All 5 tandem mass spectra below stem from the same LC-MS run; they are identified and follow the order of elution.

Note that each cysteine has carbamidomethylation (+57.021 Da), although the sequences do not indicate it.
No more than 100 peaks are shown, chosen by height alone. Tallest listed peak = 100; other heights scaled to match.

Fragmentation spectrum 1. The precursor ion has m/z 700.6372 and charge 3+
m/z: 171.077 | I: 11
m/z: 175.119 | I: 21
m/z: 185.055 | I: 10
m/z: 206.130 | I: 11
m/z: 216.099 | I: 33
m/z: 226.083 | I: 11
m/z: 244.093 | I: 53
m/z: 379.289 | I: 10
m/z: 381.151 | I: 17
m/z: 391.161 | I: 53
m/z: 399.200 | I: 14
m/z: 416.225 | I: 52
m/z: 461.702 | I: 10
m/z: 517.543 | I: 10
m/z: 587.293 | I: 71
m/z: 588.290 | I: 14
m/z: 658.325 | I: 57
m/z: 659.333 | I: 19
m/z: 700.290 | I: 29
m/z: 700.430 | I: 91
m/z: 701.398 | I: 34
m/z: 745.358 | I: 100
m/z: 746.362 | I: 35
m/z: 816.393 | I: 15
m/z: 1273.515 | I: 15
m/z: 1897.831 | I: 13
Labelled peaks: 175.12 = y1 +R | 416.23 = y4 +PSG | 587.29 = y6 +GN | 658.33 = y7 +A | 745.36 = y8 +S | 816.39 = y9 +A | 244.09 = b2 +NE | 391.16 = b3 +F | 399.20 = y4-NH3 | 226.08 = b2-H2O | 216.10 = a2 | 659.33 = y7 isotope | 746.36 = y8 isotope
Interpretation: NEFYTATGGDNNASAGNPSGR
P(correct): 0.90
Other candidates: none in contention
Elemental formula: C85H126N28O35

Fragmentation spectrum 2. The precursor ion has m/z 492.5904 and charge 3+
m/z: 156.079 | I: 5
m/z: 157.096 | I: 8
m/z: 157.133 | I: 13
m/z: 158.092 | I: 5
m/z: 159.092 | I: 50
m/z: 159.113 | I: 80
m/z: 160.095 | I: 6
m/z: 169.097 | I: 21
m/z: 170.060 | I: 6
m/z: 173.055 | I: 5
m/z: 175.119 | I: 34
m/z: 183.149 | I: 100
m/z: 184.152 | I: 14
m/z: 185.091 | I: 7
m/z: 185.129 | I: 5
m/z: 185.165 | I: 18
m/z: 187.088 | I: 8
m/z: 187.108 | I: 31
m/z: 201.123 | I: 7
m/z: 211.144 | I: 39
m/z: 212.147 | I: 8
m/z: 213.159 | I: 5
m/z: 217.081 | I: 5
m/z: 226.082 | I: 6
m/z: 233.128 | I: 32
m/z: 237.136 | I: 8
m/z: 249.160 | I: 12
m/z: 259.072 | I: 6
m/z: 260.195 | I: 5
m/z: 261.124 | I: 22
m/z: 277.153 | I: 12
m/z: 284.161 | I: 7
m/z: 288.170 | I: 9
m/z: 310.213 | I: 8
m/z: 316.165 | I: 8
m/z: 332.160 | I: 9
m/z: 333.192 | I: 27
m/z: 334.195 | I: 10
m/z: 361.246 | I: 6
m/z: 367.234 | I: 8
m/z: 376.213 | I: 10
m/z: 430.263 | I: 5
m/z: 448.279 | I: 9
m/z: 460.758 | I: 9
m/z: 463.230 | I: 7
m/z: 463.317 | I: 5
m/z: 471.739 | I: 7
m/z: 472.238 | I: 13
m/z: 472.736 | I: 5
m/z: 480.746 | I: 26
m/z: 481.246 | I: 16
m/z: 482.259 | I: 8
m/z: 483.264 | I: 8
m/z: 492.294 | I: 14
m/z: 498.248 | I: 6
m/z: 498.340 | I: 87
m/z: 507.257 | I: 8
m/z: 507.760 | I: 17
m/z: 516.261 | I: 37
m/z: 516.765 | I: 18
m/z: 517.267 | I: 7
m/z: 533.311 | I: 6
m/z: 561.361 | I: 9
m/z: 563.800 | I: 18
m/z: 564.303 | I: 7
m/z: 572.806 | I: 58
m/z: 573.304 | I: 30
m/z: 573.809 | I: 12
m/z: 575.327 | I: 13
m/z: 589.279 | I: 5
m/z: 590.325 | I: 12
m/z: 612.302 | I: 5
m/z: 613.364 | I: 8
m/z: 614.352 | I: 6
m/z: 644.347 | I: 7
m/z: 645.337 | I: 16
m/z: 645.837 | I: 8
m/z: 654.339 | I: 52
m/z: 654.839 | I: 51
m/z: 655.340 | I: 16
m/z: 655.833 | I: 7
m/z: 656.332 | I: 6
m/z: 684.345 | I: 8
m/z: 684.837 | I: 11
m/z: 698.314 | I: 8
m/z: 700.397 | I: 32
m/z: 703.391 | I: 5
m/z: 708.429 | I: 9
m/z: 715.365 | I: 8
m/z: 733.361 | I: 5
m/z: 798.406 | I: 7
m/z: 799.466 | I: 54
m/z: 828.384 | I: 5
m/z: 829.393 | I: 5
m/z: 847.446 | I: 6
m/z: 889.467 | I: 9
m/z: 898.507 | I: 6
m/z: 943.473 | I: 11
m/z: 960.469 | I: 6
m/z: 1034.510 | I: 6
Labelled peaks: 175.12 = y1 +R | 480.75 = y8 2+ | 516.26 = y9 2+ +A | 572.81 = y10 2+ +L | 654.34 = y11 2+ +Y | 169.10 = b2 +AP | 332.16 = b3 +Y | 158.09 = y1-NH3 | 159.09 = immonium W | 160.10 = immonium W isotope | 481.25 = y8 2+ isotope | 516.77 = y9 2+ isotope | 517.27 = y9 2+ 2nd isotope | 573.30 = y10 2+ isotope | 573.81 = y10 2+ 2nd isotope | 654.84 = y11 2+ isotope | 655.34 = y11 2+ 2nd isotope
Interpretation: APYLAPM(+15.99)ARWGAR
P(correct): 0.90
Other candidates: none in contention
Elemental formula: C67H102N20O16S

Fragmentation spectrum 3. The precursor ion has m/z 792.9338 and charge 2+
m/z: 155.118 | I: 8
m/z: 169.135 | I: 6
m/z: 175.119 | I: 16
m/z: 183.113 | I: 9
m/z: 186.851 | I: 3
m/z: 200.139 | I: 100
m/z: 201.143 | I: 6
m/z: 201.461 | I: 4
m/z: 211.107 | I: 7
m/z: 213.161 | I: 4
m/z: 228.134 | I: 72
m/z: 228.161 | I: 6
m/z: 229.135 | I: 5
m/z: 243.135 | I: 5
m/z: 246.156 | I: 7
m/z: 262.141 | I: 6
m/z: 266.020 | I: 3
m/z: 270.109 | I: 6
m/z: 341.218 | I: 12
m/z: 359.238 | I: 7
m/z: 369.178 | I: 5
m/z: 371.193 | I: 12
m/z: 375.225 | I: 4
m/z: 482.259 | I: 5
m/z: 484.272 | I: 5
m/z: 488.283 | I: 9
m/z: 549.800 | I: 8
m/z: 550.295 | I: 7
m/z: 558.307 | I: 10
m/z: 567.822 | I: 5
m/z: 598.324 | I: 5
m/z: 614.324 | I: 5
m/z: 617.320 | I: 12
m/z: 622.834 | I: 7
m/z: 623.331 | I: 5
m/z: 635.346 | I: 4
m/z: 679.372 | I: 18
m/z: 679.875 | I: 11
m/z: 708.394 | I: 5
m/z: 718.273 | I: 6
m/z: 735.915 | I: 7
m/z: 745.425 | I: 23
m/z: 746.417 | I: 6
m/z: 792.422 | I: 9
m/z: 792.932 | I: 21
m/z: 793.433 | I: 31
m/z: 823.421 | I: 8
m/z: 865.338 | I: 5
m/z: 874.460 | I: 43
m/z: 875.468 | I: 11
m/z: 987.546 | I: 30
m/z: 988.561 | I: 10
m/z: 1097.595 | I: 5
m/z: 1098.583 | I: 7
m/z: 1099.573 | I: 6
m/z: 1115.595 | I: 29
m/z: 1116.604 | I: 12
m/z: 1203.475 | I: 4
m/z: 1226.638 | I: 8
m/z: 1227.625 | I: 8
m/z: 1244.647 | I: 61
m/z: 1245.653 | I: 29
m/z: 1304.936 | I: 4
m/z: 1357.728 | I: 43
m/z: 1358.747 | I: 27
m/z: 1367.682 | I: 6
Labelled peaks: 175.12 = y1 +R | 246.16 = y2 +A | 359.24 = y3 +I | 488.28 = y4 +E | 617.32 = y5 +E | 745.43 = y6 +K | 874.46 = y7 +E | 987.55 = y8 +I | 1115.60 = y9 +Q | 558.31 = y9 2+ | 1244.65 = y10 +E | 622.83 = y10 2+ | 1357.73 = y11 +I | 679.37 = y11 2+ | 735.92 = y12 2+ +I | 228.13 = b2 +NI | 341.22 = b3 +I | 598.32 = b5 +EQ | 1097.60 = b9 | 1226.64 = b10 +E | 1098.58 = y9-NH3 | 549.80 = y9-NH3 2+ | 1227.63 = y10-NH3 | 614.32 = y10-NH3 2+ | 211.11 = b2-NH3 | 823.42 = b7-NH3 | 200.14 = a2 | 792.93 = precursor 2+ | 243.14 = IE internal | 371.19 = IEQ internal | 201.14 = a2 isotope | 229.14 = b2 isotope | 623.33 = y10 2+ isotope | 679.88 = y11 2+ isotope | 793.43 = precursor 2+ isotope | 875.47 = y7 isotope | 1116.60 = y9 isotope | 1245.65 = y10 isotope
Interpretation: NIIEQIEKEEIAR
P(correct): 0.99
Other candidates: none in contention
Elemental formula: C68H117N19O24

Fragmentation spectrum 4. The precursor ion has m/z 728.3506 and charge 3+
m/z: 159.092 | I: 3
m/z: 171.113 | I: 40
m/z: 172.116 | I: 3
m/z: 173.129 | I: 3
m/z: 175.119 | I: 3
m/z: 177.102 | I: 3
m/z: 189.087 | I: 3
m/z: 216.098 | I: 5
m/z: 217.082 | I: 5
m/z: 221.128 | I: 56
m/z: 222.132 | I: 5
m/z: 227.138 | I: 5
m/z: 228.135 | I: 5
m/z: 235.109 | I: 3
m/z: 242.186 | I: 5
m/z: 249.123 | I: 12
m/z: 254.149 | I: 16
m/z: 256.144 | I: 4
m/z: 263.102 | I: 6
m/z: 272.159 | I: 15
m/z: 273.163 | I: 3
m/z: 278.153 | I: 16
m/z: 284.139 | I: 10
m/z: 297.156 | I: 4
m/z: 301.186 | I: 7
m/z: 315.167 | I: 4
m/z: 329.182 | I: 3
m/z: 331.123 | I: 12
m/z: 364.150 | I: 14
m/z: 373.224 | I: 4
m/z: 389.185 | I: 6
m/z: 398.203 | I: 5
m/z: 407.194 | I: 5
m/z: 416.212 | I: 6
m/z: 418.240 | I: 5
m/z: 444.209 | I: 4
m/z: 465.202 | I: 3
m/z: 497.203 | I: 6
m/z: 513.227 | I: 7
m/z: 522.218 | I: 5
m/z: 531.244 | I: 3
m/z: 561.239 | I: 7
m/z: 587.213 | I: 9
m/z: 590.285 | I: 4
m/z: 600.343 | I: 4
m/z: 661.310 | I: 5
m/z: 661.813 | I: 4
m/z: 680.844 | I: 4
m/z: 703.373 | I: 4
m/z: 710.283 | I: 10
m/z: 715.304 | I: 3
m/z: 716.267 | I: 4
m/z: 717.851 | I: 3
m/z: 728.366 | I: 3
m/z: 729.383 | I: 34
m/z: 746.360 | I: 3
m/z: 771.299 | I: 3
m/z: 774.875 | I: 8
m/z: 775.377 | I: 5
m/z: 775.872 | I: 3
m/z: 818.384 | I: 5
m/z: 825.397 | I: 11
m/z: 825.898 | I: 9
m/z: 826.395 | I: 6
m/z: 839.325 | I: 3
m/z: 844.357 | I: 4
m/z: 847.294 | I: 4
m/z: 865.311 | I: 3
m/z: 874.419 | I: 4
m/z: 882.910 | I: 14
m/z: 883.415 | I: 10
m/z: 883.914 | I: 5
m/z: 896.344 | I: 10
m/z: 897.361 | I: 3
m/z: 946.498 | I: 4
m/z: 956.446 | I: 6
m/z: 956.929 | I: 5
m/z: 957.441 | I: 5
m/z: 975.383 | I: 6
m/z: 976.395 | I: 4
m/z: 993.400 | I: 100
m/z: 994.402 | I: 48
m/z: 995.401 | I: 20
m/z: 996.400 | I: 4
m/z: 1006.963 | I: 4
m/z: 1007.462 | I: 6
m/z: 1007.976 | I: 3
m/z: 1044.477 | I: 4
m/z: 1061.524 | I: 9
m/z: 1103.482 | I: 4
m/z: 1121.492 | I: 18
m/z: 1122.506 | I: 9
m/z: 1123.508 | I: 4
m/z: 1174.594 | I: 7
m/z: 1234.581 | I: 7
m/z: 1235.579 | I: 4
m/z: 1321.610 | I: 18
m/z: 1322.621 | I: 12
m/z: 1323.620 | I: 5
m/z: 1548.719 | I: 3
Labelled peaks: 278.15 = y2 +MK | 407.19 = y3 +E | 522.22 = y4 +D | 710.28 = y6 +GM | 839.33 = y7 +E | 896.34 = y8 +G | 993.40 = y9 +P | 497.20 = y9 2+ | 1121.49 = y10 +K | 1234.58 = y11 +L | 1321.61 = y12 +S | 661.31 = y12 2+ | 717.85 = y13 2+ +I | 746.36 = y14 2+ +G | 1548.72 = y15 +G | 774.88 = y15 2+ | 825.40 = y16 2+ +T | 882.91 = y17 2+ +D | 956.45 = y18 2+ +F | 1006.96 = y19 2+ +T | 171.11 = b2 +GI | 272.16 = b3 +T | 389.19 = y3-H2O | 975.38 = y9-H2O | 1103.48 = y10-H2O | 254.15 = b3-H2O | 189.09 = DT-CO internal | 216.10 = TGG internal | 217.08 = DT internal | 221.13 = TF-CO internal | 228.14 = GGI internal | 235.11 = FD-CO internal | 242.19 = LK internal | 249.12 = TF internal | 263.10 = FD internal | 315.17 = GGIS internal | 329.18 = TGGI internal | 331.12 = DTGG internal | 364.15 = TFD internal | 587.21 = PGEGMD internal | 172.12 = b2 isotope | 222.13 = TF-CO internal isotope | 273.16 = b3 isotope | 661.81 = y12 2+ isotope | 775.38 = y15 2+ isotope | 775.87 = y15 2+ 2nd isotope | 825.90 = y16 2+ isotope | 826.40 = y16 2+ 2nd isotope | 883.42 = y17 2+ isotope | 883.91 = y17 2+ 2nd isotope | 976.40 = y9-H2O isotope | 994.40 = y9 isotope | 995.40 = y9 2nd isotope | 996.40 = y9 3rd isotope | 1007.46 = y19 2+ isotope | 1122.51 = y10 isotope | 1123.51 = y10 2nd isotope | 1235.58 = y11 isotope | 1322.62 = y12 isotope | 1323.62 = y12 2nd isotope
Interpretation: GITFDTGGISLKPGEGMDEMK
P(correct): 0.99
Other candidates: none in contention
Elemental formula: C93H151N23O33S2

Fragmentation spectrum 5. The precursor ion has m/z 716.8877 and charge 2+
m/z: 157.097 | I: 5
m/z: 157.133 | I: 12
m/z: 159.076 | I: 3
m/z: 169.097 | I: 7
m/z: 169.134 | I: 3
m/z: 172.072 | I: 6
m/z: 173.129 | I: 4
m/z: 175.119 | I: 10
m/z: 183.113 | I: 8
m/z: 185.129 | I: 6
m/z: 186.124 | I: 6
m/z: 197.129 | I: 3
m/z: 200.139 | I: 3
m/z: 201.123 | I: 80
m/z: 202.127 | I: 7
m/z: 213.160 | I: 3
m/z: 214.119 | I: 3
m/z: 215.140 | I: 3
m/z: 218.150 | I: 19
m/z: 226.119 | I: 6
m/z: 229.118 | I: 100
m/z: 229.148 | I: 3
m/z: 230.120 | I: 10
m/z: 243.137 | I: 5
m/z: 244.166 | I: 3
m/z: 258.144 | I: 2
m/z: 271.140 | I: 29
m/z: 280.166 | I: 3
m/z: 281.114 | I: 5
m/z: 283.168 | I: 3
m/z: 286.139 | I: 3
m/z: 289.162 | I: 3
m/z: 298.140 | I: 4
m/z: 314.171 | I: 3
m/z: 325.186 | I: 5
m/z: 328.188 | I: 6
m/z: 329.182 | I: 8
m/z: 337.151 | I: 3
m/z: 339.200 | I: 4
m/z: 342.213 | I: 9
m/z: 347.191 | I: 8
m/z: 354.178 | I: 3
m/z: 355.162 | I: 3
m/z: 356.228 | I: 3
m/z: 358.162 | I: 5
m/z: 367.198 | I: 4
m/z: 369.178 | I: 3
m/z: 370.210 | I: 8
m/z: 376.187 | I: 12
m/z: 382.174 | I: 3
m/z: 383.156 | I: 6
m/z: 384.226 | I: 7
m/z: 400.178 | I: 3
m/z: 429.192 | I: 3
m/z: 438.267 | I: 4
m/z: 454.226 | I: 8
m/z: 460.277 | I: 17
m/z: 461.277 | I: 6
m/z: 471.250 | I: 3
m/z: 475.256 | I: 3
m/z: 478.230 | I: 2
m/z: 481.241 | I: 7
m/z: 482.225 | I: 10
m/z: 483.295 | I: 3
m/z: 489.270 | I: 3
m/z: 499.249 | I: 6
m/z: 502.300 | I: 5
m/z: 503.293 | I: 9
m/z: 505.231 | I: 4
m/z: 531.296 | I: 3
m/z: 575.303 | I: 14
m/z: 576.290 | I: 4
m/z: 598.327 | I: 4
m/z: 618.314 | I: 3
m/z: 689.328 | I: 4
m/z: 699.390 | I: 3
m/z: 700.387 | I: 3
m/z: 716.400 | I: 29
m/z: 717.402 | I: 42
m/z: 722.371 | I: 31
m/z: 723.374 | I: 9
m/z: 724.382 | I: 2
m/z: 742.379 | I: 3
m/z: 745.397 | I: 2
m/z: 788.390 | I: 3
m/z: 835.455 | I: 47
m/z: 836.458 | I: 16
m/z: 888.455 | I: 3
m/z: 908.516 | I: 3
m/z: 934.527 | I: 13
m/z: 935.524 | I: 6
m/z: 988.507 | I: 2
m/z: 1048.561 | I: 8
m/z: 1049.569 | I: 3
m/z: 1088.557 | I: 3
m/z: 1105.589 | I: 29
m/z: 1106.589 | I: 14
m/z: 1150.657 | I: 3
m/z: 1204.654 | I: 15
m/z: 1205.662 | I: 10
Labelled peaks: 218.15 = y2 +AK | 347.19 = y3 +E | 460.28 = y4 +L | 575.30 = y5 +D | 722.37 = y6 +F | 835.46 = y7 +L | 934.53 = y8 +V | 1048.56 = y9 +N | 1105.59 = y10 +G | 1204.65 = y11 +V | 229.12 = b2 +VE | 328.19 = b3 +V | 499.25 = b5 +GN | 598.33 = b6 +V | 200.14 = y2-H2O | 329.18 = y3-H2O | 1088.56 = y10-NH3 | 367.20 = b4-H2O | 481.24 = b5-H2O | 482.23 = b5-NH3 | 201.12 = a2 | 157.10 = VG internal | 172.07 = GN internal | 186.12 = NV-CO internal | 213.16 = VL internal | 214.12 = NV internal | 271.14 = VGN internal | 286.14 = EVG internal | 314.17 = LEA internal | 358.16 = DLE internal | 370.21 = VGNV internal | 376.19 = LFD internal | 384.23 = GNVL internal | 475.26 = VLFD internal | 489.27 = LFDL internal | 505.23 = FDLE internal | 202.13 = a2 isotope | 230.12 = b2 isotope | 461.28 = y4 isotope | 723.37 = y6 isotope | 724.38 = y6 2nd isotope | 836.46 = y7 isotope | 935.52 = y8 isotope | 1049.57 = y9 isotope | 1106.59 = y10 isotope | 1205.66 = y11 isotope
Interpretation: VEVGNVLFDLEAK
P(correct): 0.99
Other candidates: none in contention
Elemental formula: C65H105N15O21

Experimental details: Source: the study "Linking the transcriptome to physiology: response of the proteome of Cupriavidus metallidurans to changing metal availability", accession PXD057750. organism=Cupriavidus metallidurans CH34. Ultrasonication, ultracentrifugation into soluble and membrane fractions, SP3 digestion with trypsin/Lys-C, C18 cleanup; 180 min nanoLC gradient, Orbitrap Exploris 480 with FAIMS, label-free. The sample: medium: Tris-buffered mineral salt medium with sodium gluconate. Digested with trypsin. Note that the data were acquired on Orbitrap Exploris 480 with HCD fragmentation.